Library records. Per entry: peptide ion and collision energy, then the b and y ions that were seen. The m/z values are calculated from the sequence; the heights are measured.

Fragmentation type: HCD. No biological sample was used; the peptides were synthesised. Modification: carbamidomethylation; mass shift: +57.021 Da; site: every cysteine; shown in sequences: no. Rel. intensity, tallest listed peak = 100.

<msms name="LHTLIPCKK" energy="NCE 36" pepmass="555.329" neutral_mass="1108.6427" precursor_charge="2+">
<mz>147.1128 251.1503 275.2078 352.1979 430.2571 435.2384 465.2820 498.7866 532.2912 578.3661 645.3752 758.4593 859.5070</mz>
<rel_int>18 90 14 16 5 8 10 10 100 5 14 10 30</rel_int>
<ann>"y1+" "b2+" "y2+" "b3+" "y7++" "y3+" "b4+" "y8++" "y4+" "b5+" "y5+" "y6+" "y7+"</ann>
</msms>

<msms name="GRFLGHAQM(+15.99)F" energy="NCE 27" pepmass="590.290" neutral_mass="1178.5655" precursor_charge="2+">
<mz>166.0863 214.1299 313.1216 334.6850 361.1983 370.2036 434.2328 441.1802 474.2823 507.7505 512.2173 531.3038 649.2762 668.3627 706.2977 739.3998 819.3818 867.4584 966.4502</mz>
<rel_int>4 4 35 10 3 13 82 11 17 100 10 13 8 45 12 41 1 38 4</rel_int>
<ann>"y1+" "b2+" "y2+" "b6++" "b3+" "b7++" "b8++" "y3+" "b4+" "b9++" "y4+" "b5+" "y5+" "b6+" "y6+" "b7+" "y7+" "b8+" "y8+"</ann>
</msms>

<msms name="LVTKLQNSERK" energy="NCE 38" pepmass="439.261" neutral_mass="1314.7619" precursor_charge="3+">
<mz>147.1128 213.1598 303.2139 432.2565 437.7407 442.3024 501.7882 519.2885 552.3120 633.3315 761.3900 874.4741 1002.5691</mz>
<rel_int>17 8 14 4 8 3 15 15 19 45 71 100 11</rel_int>
<ann>"y1+" "b2+" "y2+" "y3+" "y7++" "b4+" "y8++" "y4+" "y9++" "y5+" "y6+" "y7+" "y8+"</ann>
</msms>

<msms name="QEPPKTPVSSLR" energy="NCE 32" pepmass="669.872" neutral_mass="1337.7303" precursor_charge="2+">
<mz>175.1190 258.1085 355.1612 444.2691 462.2671 492.7955 541.3218 658.3882 759.4359 887.5309 984.5837 1081.6365</mz>
<rel_int>3 5 2 2 2 11 100 19 11 4 13 18</rel_int>
<ann>"y1+" "b2+" "b3+" "y8++" "y4+" "y9++" "y10++" "y6+" "y7+" "y8+" "y9+" "y10+"</ann>
</msms>

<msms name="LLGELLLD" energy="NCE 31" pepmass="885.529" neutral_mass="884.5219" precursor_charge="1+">
<mz>227.1754 247.1288 284.1969 360.2129 413.2395 473.2970 526.3235 639.4076 752.4916</mz>
<rel_int>44 10 10 3 100 3 83 36 3</rel_int>
<ann>"b2+" "y2+" "b3+" "y3+" "b4+" "y4+" "b5+" "b6+" "b7+"</ann>
</msms>

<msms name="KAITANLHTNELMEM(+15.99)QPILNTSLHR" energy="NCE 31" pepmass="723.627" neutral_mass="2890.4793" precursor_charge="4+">
<mz>175.1190 200.1394 243.1330 307.1745 312.1779 313.2234 364.1959 414.2711 420.7379 425.2619 436.2420 475.7745 485.3082 512.2939 522.9363 525.8063 529.2657 532.7960 571.9481 597.3173 599.3511 613.3416 614.6343 646.9852 647.9889 653.8593 663.3533 712.4352 719.3796 727.3846 727.8746 760.3889 783.9009 793.3949 840.4686 857.4186 921.4479 950.5418 953.5527 971.4797 1026.5162 1050.6055 1064.5847 1178.6641 1193.6273 1239.6150 1306.7114 1437.7518 1566.7944</mz>
<rel_int>18 6 3 2 10 9 3 2 8 8 3 3 3 18 2 34 2 4 7 46 4 25 2 4 1 66 4 8 50 79 2 2 64 2 100 27 28 2 20 2 3 90 2 9 2 2 6 3 2</rel_int>
<ann>"y1+" "b2+" "y6+++" "y5++" "y2+" "b3+" "y6++" "b4+" "y7++" "y3+" "b12+++" "b9++" "b5+" "y4+" "b14+++" "y9++" "y13+++" "b10++" "b15+++" "b11++" "b6+" "y5+" "b16+++" "b17+++" "y16+++" "b12++" "y11++" "b7+" "b13++" "y6+" "y12++" "b20+++" "b14++" "y13++" "y7+" "b15++" "b16++" "b9+" "y8+" "y16++" "b18++" "y9+" "b10+" "y10+" "b11+" "y21++" "b12+" "b13+" "b14+"</ann>
</msms>

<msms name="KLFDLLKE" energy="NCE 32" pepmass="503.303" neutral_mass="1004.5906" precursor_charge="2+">
<mz>148.0604 242.1863 276.1554 389.2395 502.3235 504.2816 617.3657 730.4498 764.4189 858.5447 877.5029</mz>
<rel_int>28 45 100 24 24 28 55 59 69 7 48</rel_int>
<ann>"y1+" "b2+" "y2+" "y3+" "y4+" "b4+" "b5+" "b6+" "y6+" "b7+" "y7+"</ann>
</msms>

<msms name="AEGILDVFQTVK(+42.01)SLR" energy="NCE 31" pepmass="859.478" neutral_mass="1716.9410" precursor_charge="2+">
<mz>175.1190 201.0870 258.1085 288.2030 371.1925 375.2350 484.2766 545.3406 599.3035 644.4090 745.4567 873.5153 1020.5837 1119.6521 1234.6790 1347.7631 1517.8687</mz>
<rel_int>14 17 49 2 15 15 3 16 3 9 28 32 100 36 81 66 7</rel_int>
<ann>"y1+" "b2+" "b3+" "y2+" "b4+" "y3+" "b5+" "y4+" "b6+" "y5+" "y6+" "y7+" "y8+" "y9+" "y10+" "y11+" "y13+"</ann>
</msms>

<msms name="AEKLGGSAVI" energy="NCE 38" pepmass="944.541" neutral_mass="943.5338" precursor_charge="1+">
<mz>132.1019 201.0870 231.1703 329.1819 442.2660 499.2875 556.3090 643.3409 714.3781 744.4614 813.4465</mz>
<rel_int>2 34 8 25 100 23 10 12 12 6 5</rel_int>
<ann>"y1+" "b2+" "y2+" "b3+" "b4+" "b5+" "b6+" "b7+" "b8+" "y8+" "b9+"</ann>
</msms>

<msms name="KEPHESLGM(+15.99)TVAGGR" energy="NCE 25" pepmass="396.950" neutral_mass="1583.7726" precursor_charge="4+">
<mz>175.1190 180.6031 246.6319 258.1448 289.1619 311.1532 342.4955 354.6692 360.1990 376.1781 411.2112 439.7220 459.2674 492.2565 513.2397 560.3151 563.7635 621.2991 821.4152 878.4366 1025.4720</mz>
<rel_int>3 2 1 1 18 1 3 2 100 2 1 20 5 2 22 2 15 2 1 2 1</rel_int>
<ann>"y1+" "y4++" "b4++" "b2+" "y3+" "b5++" "b9+++" "b6++" "y4+" "b10+++" "b7++" "b8++" "y5+" "b4+" "b9++" "y6+" "b10++" "b5+" "b7+" "b8+" "b9+"</ann>
</msms>